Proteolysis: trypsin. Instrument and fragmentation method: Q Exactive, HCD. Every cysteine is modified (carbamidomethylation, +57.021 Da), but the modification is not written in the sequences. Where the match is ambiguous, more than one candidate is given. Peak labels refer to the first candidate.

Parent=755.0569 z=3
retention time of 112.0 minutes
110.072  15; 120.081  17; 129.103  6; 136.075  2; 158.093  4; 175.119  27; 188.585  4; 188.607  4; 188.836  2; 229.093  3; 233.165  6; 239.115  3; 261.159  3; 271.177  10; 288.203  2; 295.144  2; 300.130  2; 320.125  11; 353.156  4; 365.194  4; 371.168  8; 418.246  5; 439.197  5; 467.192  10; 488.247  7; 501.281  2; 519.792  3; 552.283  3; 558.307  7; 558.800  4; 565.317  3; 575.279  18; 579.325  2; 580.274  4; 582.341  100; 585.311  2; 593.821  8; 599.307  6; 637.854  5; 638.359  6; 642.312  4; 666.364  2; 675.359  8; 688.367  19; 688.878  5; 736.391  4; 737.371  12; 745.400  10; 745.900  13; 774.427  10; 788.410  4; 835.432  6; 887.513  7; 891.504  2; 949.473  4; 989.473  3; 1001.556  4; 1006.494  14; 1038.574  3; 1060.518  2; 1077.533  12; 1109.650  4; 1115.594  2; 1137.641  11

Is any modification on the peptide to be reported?
No, none to report.

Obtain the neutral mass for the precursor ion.
Evaluating 3 × (m/z − 1.00728) gives 2262.149 Da.

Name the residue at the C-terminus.
Arginine (R)

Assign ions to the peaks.
H immonium: 110.072
F immonium: 120.081
y1-NH3: 158.093
y1: 175.119
internal NN: 229.093
internal FI-CO: 233.165
internal FI: 261.159
internal NNA: 300.130
b4: 365.194
internal NNAA: 371.168
y4: 488.247
b10 2+: 501.281
b11 2+: 558.307
y5: 575.279
b12-NH3 2+: 585.311
b12 2+: 593.821
b7: 675.359
y6: 688.367
b8: 774.427
b16 2+: 788.410
y7: 835.432
b9: 887.513
y8: 949.473
y9-NH3: 989.473
b10: 1001.556
y9: 1006.494
y10: 1077.533
b11: 1115.594

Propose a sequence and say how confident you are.
VAGHPNVVINNAAGNFISPSER [almost certain]

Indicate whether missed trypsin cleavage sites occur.
None present.

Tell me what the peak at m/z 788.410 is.
At m/z 788.410: b16 2+, corresponding to the first 16 residues (VAGHPNVVINNAAGNF), charge 2+.

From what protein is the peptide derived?
2,4-dienoyl-CoA reductase [(3E)-enoyl-CoA-producing], mitochondrial (DECR1, A0A8V0YG03, Gallus gallus), residues 162 to 183.

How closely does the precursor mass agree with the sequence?
Compared with the calculated m/z (755.0575), the error amounts to -0.7 ppm.